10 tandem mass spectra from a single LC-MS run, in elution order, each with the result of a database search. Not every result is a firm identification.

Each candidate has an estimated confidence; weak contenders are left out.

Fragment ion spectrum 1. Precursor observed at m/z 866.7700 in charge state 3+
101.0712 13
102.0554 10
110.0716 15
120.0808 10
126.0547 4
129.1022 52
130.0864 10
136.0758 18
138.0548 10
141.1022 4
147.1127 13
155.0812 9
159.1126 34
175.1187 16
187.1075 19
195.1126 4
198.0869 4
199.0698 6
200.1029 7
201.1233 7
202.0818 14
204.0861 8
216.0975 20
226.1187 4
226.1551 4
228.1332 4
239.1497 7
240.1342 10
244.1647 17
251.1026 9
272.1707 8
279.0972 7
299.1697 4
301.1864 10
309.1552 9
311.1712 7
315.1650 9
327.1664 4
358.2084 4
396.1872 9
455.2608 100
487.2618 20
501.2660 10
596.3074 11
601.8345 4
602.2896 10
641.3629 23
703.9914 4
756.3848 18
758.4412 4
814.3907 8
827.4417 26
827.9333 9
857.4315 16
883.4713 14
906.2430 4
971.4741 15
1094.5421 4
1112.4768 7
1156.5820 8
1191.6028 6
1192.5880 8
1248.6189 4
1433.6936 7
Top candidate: SVSNLQKPTQSISQENTN[+0.9840]SVPGGPK
Est. probability: 90%
Error: -2.0 ppm | Taxon: Homo sapiens
Assignments: 101.07 immonium Q, 102.06 immonium E, 129.10 y1-H2O+, 130.09 y1-NH3+, 147.11 y1+, 159.11 a2+, 187.11 b2+, 226.16 y2-H2O+, 228.13 y5++, 244.16 y2+, 301.19 y3+, 309.16 internal PGGP, 311.17 internal VPGG, 315.17 internal SNL, 327.17 internal PTQ, 358.21 y4+, 455.26 y5+, 501.27 b5+, 641.36 y7+, 756.38 y8+, 857.43 y9+, 971.47 y10+

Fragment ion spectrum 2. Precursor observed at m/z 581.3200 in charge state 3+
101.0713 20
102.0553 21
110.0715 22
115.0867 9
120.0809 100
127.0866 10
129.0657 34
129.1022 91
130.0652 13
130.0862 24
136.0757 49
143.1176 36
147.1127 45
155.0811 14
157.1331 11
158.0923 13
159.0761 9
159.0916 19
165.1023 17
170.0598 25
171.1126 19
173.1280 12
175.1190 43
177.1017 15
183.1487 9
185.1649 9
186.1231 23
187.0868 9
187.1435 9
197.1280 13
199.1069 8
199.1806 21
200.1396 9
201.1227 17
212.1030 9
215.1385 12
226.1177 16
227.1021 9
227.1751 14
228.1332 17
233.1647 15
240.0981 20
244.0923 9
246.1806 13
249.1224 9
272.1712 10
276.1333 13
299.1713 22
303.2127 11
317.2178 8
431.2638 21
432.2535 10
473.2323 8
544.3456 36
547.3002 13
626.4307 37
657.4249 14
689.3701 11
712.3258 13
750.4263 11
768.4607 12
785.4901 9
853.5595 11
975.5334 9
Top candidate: EQGKTGELNQLLNAVK
Est. probability: 90%
Error: +0.7 ppm | Taxon: Homo sapiens
Assignments: 101.07 immonium Q, 102.06 a1+, 129.10 y1-H2O+, 130.09 y1-NH3+, 147.11 y1+, 240.10 b2-H2O+, 246.18 y2+, 317.22 y3+, 431.26 y4+, 544.35 y5+, 657.42 y6+, 712.33 b7-H2O+, 768.46 y7-NH3+, 785.49 y7+

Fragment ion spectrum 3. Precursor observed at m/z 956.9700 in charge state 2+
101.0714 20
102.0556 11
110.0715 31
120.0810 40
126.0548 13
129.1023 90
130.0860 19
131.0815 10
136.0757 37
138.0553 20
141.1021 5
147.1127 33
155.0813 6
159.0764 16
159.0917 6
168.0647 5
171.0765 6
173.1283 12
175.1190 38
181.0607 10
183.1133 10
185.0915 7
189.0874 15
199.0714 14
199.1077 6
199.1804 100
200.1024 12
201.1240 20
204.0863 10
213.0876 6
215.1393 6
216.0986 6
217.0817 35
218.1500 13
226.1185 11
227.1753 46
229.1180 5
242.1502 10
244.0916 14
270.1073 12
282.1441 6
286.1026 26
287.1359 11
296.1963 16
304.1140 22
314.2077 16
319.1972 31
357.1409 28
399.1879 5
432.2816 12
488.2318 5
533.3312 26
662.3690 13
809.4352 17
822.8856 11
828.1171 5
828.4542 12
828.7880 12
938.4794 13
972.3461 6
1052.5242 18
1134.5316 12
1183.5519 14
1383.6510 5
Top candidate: IISESAQ[+0.9840]MNEFETLTAK
Est. probability: 50%
Alternative assignments: IISESAQMNEFETLTAK via the M+1 peak - 40%
Taxon: Homo sapiens
Assignments, assuming the first: 102.06 immonium E, 120.08 immonium F, 129.10 y1-H2O+, 130.09 y1-NH3+, 131.08 internal SA-CO, 147.11 y1+, 159.08 internal SA, 189.09 internal SE-CO, 199.07 internal SE-H2O, 199.18 a2+, 201.12 y2-NH3+, 215.14 internal TL, 216.10 internal NE-CO, 217.08 internal SE, 218.15 y2+, 227.18 b2+, 244.09 internal NE, 286.10 internal SES-H2O, 296.20 b3-H2O+, 304.11 internal SES, 314.21 b3+, 319.20 y3+, 432.28 y4+, 533.33 y5+, 662.37 y6+, 809.44 y7+, 938.48 y8+, 1052.52 y9+, 1183.55 y10+, 1383.65 y12+

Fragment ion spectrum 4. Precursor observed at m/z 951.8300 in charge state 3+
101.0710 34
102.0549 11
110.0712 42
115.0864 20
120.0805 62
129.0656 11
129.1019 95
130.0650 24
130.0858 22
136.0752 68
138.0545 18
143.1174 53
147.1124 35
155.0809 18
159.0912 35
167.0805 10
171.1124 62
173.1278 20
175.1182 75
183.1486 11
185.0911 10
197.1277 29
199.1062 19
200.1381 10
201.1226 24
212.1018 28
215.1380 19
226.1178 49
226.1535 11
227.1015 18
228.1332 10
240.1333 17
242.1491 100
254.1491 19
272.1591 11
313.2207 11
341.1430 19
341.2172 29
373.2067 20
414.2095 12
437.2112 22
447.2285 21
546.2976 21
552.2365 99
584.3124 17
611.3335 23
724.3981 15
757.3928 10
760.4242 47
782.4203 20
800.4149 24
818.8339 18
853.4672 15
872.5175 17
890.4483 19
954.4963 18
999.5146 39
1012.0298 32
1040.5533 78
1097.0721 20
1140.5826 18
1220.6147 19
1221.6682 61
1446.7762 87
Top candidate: AVAVWGIGTPGGPQDPQPGLTAHVVSAGGR via the M+1 peak
Est. probability: 90%
Taxon: Homo sapiens
Assignments: 101.07 immonium Q, 110.07 immonium H, 143.12 a2+, 159.09 immonium W, 171.11 b2+, 175.12 y1+, 212.10 internal PGG, 228.13 internal GIG, 242.15 b3+, 254.15 internal IGT-H2O, 272.16 internal IGT, 313.22 a4+, 341.14 internal PQD, 341.22 b4+, 414.21 internal AVWG, 437.21 internal PGGPQ, 447.23 y5+, 546.30 y6+, 552.24 internal PGGPQD, 584.31 b6+, 611.33 y13++, 782.42 y8+, 853.47 y9+, 954.50 y10+, 999.51 y21++, 1221.67 y13+, 1446.78 y15+

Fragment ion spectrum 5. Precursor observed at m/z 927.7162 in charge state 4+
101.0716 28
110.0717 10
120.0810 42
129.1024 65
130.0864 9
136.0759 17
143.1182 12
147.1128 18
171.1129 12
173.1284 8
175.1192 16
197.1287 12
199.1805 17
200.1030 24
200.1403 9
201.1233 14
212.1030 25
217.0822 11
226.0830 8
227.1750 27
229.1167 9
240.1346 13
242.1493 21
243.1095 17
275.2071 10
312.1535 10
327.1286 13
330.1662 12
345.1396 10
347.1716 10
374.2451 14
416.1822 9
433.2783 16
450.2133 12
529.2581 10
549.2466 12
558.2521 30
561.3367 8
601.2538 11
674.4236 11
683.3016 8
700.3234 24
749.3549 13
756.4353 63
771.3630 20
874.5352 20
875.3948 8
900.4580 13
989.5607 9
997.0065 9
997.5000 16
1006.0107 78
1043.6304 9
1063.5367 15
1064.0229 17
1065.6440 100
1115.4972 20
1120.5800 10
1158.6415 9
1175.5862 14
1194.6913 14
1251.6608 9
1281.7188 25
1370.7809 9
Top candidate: NQKDDVAQTDLLQIDPNFGSKEDFDSLLQSAKK
Est. probability: 99%
Error: +0.8 ppm | Taxon: Homo sapiens
Assignments: 101.07 immonium Q, 120.08 immonium F, 129.10 y1-H2O+, 130.09 y1-NH3+, 147.11 y1+, 226.08 b2-NH3+, 243.11 b2+, 275.21 y2+, 312.15 internal TDL-H2O, 327.13 internal DPN, 330.17 internal TDL, 345.14 internal QTD, 433.28 y4+, 450.21 b8++, 549.25 b10-H2O++, 558.25 b10++, 561.34 y5+, 601.25 b5+, 674.42 y6+, 683.30 b6-NH3+, 700.32 b6+, 771.36 b7+, 874.54 y8+, 900.46 y16++, 989.56 y9+, 997.01 y18-H2O++, 997.50 y18-NH3++, 1006.01 y18++, 1063.54 y19++, 1115.50 b10+, 1175.59 y21-NH3++, 1251.66 y11+
Another precursor seems to contribute: ILFAQSEPLVPSAAALAR [z=2] - 175.12 y1+, 227.18 b2+, 374.25 b3+, 756.44 y8+, 1065.64 y11+, 1194.69 y12+, 1281.72 y13+

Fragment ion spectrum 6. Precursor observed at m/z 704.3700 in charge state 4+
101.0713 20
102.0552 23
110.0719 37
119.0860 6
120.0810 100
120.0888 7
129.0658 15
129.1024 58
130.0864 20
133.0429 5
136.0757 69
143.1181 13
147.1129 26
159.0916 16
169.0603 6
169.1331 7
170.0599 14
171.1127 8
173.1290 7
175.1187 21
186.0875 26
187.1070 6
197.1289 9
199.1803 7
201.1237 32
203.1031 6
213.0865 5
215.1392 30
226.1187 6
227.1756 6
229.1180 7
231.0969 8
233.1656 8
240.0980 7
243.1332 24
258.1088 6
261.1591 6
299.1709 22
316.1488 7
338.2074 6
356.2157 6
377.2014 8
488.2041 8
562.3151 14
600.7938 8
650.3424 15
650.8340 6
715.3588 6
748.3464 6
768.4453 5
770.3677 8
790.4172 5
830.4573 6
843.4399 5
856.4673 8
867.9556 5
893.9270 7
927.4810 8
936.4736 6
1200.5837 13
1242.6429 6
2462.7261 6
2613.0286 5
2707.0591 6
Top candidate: ELLLGQLFLTEQEVSGEHLDGKTEK via the M+1 peak
Est. probability: 80%
Alternative assignments: ELLLGQ[+0.9840]LFLTEQEVSGEHLDGKTEK - 10%
Taxon: Homo sapiens
Assignments, assuming the first: 101.07 immonium Q, 102.06 a1+, 110.07 immonium H, 120.08 immonium F, 129.10 y1-H2O+, 130.09 y1-NH3+, 143.12 internal LG-CO, 147.11 y1+, 171.11 internal LG, 186.09 internal GQ, 187.11 internal VS, 199.18 internal LL-CO, 201.12 internal EV-CO, 203.10 internal TE-CO, 213.09 internal TE-H2O, 215.14 a2+, 227.18 internal LL, 229.12 internal EV, 231.10 internal TE, 233.17 internal LF-CO, 240.10 internal EQ-H2O, 243.13 b2+, 258.11 internal EQ, 261.16 internal LF, 299.17 internal LGQ, 316.15 internal EVS, 338.21 b3-H2O+, 356.22 b3+, 377.20 y3+, 562.32 y5+, 600.79 y11++, 650.34 y12++, 770.37 y14-NH3++, 790.42 y7+, 893.93 y16++, 927.48 y8+, 1200.58 y11+

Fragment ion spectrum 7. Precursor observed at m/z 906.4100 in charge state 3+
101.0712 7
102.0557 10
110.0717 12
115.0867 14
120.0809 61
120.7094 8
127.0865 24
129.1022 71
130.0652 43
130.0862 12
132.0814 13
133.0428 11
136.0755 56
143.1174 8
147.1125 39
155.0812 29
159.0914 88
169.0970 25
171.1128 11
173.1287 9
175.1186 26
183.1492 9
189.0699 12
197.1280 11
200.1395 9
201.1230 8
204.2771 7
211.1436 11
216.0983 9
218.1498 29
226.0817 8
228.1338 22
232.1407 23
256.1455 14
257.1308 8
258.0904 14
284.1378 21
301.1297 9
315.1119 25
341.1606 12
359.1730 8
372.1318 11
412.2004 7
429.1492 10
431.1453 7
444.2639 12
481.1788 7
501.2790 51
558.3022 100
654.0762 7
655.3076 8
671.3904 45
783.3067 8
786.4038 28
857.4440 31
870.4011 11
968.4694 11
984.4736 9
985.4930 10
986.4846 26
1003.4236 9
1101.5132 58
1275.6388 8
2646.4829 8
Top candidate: MGIGLGSENAAGPC[+57.0215]NWDEADIGPWAK via the M+1 peak
Est. probability: 85%
Taxon: Homo sapiens
Assignments: 102.06 immonium E, 127.09 internal GP-CO, 129.10 y1-H2O+, 130.09 y1-NH3+, 133.04 immonium C(cam), 143.12 internal GI-CO, 147.11 y1+, 155.08 internal GP, 159.09 immonium W, 171.11 internal GI, 189.07 b2+, 200.14 y2-H2O+, 201.12 y2-NH3+, 218.15 y2+, 228.13 internal GIG, 258.09 internal PC[+57.0215], 284.14 b3-H2O+, 301.13 internal NW, 315.11 internal GPC[+57.0215], 341.16 b4-H2O+, 359.17 b4+, 372.13 internal PC[+57.0215]N, 501.28 y4+, 558.30 y5+, 671.39 y6+, 786.40 y7+, 857.44 y8+, 968.47 y9-H2O+, 986.48 y9+, 1101.51 y10+

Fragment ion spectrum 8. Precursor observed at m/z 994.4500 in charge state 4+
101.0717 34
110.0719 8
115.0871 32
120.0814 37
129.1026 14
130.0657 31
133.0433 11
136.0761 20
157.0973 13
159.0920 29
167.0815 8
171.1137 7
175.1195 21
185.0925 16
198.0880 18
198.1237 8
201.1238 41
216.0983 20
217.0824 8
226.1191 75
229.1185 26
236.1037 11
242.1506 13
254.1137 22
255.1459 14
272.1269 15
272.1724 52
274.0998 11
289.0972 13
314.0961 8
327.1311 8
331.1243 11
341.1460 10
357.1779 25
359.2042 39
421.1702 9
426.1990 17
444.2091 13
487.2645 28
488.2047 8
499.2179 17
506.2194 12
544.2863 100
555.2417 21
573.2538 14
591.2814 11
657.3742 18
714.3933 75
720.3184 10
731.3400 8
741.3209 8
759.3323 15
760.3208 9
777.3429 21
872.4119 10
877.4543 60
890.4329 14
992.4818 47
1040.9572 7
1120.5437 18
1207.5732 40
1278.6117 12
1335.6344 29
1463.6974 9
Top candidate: DLQSEFGITGDPQPSSFSPSSWC[+57.0215]QGASQDYGLGGASPR via the M+1 peak
Est. probability: 90%
Taxon: Homo sapiens
Assignments: 101.07 immonium Q, 120.08 immonium F, 133.04 immonium C(cam), 136.08 immonium Y, 157.10 internal PS-CO, 159.09 immonium W, 167.08 internal PS-H2O, 171.11 internal GI, 175.12 y1+, 185.09 internal PS, 198.09 internal QS-H2O, 198.12 internal PQ-CO, 201.12 a2+, 216.10 internal QS, 217.08 internal SE, 226.12 internal PQ, 229.12 b2+, 242.15 internal LQ, 254.11 internal PSS-H2O, 255.15 y2-NH3+, 272.13 internal PSS, 272.17 y2+, 289.10 internal C[+57.0215]Q, 331.12 internal SQD, 341.15 internal DPQ, 357.18 b3+, 359.20 y3+, 421.17 internal SEFG, 426.20 b4-H2O+, 444.21 b4+, 487.26 y5+, 544.29 y6+, 555.24 b5-H2O+, 573.25 b5+, 657.37 y7+, 714.39 y8+, 720.32 b6+, 759.33 b7-H2O+, 760.32 b7-NH3+, 777.34 b7+, 872.41 b8-H2O+, 877.45 y9+, 890.43 b8+, 992.48 y10+, 1040.96 y20++, 1120.54 y11+, 1207.57 y12+, 1278.61 y13+, 1335.63 y14+, 1463.70 y15+

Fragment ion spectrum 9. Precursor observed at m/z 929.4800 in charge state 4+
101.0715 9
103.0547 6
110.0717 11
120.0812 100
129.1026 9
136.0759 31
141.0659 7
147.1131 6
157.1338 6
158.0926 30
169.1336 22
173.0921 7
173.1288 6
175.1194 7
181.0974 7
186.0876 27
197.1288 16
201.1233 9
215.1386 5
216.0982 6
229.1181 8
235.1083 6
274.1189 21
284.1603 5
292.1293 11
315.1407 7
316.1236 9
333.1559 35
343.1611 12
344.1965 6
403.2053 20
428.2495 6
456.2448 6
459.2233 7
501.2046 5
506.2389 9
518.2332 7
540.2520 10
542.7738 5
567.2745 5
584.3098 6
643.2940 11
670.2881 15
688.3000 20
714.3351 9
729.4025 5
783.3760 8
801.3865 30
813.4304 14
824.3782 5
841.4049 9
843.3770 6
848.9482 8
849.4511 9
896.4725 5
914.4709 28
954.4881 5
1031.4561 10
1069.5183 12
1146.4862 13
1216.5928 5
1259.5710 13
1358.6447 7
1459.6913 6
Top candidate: NAFPVSGQLYTTHLLSLDALLTVIDSTEAHC[+57.0215]QAK via the M+1 peak
Est. probability: 90%
Taxon: Homo sapiens
Assignments: 101.07 immonium Q, 110.07 immonium H, 120.08 immonium F, 129.10 y1-H2O+, 136.08 immonium Y, 147.11 y1+, 158.09 a2+, 169.13 internal PV-CO, 186.09 b2+, 197.13 internal PV, 201.12 y2-NH3+, 215.14 internal LT, 229.12 internal LD, 284.16 internal PVS, 315.14 b3-H2O+, 333.16 b3+, 344.20 internal FPV, 506.24 y4+, 643.29 y5+, 714.34 y6+, 783.38 b8-H2O+, 801.39 b8+, 843.38 y7+, 896.47 b9-H2O+, 914.47 b9+, 1031.46 y9+, 1146.49 y10+, 1259.57 y11+, 1358.64 y12+, 1459.69 y13+

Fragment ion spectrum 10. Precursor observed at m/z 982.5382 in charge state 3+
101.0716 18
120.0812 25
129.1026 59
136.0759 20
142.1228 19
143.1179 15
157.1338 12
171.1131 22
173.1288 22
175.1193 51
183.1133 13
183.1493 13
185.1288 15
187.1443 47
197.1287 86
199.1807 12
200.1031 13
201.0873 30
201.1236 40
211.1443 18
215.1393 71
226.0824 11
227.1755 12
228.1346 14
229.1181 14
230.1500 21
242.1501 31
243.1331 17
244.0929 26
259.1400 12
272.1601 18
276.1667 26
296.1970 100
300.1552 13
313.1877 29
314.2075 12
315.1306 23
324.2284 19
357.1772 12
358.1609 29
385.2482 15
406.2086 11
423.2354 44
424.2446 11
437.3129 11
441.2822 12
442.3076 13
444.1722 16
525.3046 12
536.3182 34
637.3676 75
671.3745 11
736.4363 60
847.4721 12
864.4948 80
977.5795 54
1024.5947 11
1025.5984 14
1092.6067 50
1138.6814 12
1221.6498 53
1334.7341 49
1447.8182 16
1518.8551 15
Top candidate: LTVAENEAETKLQAILEDIQVTLFTR
Est. probability: 90%
Error: +5.8 ppm | Taxon: Homo sapiens
Assignments: 101.07 immonium Q, 120.08 immonium F, 143.12 internal VA-CO, 157.13 internal AI-CO, 171.11 internal VA, 173.13 internal TV-CO, 175.12 y1+, 183.11 internal TV-H2O, 185.13 internal AI, 187.14 a2+, 197.13 b2-H2O+, 199.18 internal IL-CO, 200.10 internal QA, 201.09 internal AE, 201.12 internal TV, 215.14 b2+, 226.08 internal EN-H2O, 227.18 internal IL, 228.13 internal QV, 229.12 internal DI, 230.15 internal TK, 242.15 internal LQ, 243.13 internal LE, 244.09 internal EN, 259.14 y2-NH3+, 272.16 internal TVA, 276.17 y2+, 296.20 b3-H2O+, 300.16 internal VAE, 313.19 internal LQA, 314.21 b3+, 315.13 internal AEN, 357.18 internal DIQ, 358.16 internal LED, 385.25 b4+, 406.21 y3-NH3+, 423.24 y3+, 441.28 internal KLQA, 444.17 internal AENE, 536.32 y4+, 637.37 y5+, 736.44 y6+, 847.47 y7-NH3+, 864.49 y7+, 977.58 y8+, 1092.61 y9+, 1221.65 y10+, 1334.73 y11+, 1447.82 y12+, 1518.86 y13+

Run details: The origin of the sample is Homo sapiens. Experimental condition: strain: ZR-75-1; material: cultured breast cancer cells; health: breast carcinoma cell line; method: label-free LC-MS/MS, Q Exactive. Enzymatic digestion was performed using trypsin. Precursor fragmentation: HCD.